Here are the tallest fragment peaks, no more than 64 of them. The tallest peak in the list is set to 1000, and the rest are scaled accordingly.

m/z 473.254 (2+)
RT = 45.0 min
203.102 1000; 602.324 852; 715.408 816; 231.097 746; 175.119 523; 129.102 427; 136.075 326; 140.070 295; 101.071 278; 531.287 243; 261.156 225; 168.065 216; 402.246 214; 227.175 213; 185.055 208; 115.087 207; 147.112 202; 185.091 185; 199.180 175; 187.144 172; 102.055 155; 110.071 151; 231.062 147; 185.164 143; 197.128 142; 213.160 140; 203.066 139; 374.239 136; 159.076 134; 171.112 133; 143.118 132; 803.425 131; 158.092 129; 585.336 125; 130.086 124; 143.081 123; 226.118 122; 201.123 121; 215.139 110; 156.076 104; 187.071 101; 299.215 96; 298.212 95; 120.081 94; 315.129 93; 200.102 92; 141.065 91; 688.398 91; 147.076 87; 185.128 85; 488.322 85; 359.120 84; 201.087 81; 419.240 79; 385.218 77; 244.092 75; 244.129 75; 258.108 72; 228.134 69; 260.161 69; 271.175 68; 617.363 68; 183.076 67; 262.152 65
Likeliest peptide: TEIAENLR
Probability: 0.99
Modified residues: none
Chemical formula: C39H68N12O15
Monoisotopic mass: 944.4927 Da
Matched intensity: 41%
Bond coverage: 5 of 7
Measured neutral mass: 944.493 Da
Specificity: one end was not made by the enzyme
Residues whose order the peaks leave open: T1-E2, N6-L7
Ions assigned: 203.102 a_2 | 602.324 y_5 | 715.408 y_6 | 231.097 b_2 | 175.119 y_1 | 531.287 y_4 | 402.246 y_3 | 102.055 imm(E) | 158.092 y_1-NH3 | 315.129 int(AEN) | 385.218 y_3-NH3 | 271.175 y_2-NH3

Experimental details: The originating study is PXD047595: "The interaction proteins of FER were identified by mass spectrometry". Derived from Arabidopsis thaliana. Recorded for this sample: genotype: FER-GFP transgenic; treatment: FER-GFP pull-down. Proteins were subjected to digestion with trypsin. Recorded with HCD fragmentation (instrument: Q Exactive Plus).